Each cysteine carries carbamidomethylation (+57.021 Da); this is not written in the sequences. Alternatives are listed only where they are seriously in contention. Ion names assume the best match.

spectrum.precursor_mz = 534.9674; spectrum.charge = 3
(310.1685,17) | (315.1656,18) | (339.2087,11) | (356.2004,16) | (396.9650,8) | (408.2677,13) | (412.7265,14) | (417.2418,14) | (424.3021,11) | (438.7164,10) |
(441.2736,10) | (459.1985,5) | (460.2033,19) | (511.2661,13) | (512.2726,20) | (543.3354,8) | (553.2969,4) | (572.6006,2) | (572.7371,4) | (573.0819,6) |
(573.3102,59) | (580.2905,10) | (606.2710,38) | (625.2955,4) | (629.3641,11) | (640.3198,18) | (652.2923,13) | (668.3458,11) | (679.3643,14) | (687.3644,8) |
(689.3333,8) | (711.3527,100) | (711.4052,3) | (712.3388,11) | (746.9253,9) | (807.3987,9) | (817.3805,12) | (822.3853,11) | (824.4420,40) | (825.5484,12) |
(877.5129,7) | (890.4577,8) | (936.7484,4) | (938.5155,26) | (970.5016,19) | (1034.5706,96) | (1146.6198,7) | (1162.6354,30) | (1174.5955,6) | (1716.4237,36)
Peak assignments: {"y7^2": 412.7265, "b4": 441.2736, "y4": 511.2661, "y10-NH3^2": 573.3102, "y11-H2O^2": 629.3641, "y5": 640.3198, "b12^2": 679.3643, "y6": 711.3527, "y7-NH3": 807.3987, "y7": 824.4420, "y9": 1034.5706, "y10": 1162.6354}
Sequences that fit:
- IDVLQPLIAEHQAR (confident)
Modified residues: none
Precursor mass error: -5.3 ppm
Bonds covered: 7 of 13
Source protein: Tryptophan--tRNA ligase, cytoplasmic (Wars1, P32921)
Position in protein: 439-452
Observed mass: 1601.880 Da
Specificity: one end was not made by the enzyme
Order taken from the database: I1-L4, P6-L7, H11-Q12, A13-R14

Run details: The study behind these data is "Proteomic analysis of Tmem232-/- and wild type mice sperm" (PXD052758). Material from Mus musculus was analysed. Sample conditions: material: sperm from caudal epididymis; time: 8 weeks old; multiplexed genotypes: Tmem232 knockout and wild type. The proteins were cleaved with trypsin. Instrument | timsTOF Pro. Fragment peaks have been charge-reduced to 1+ wherever their charge could be determined.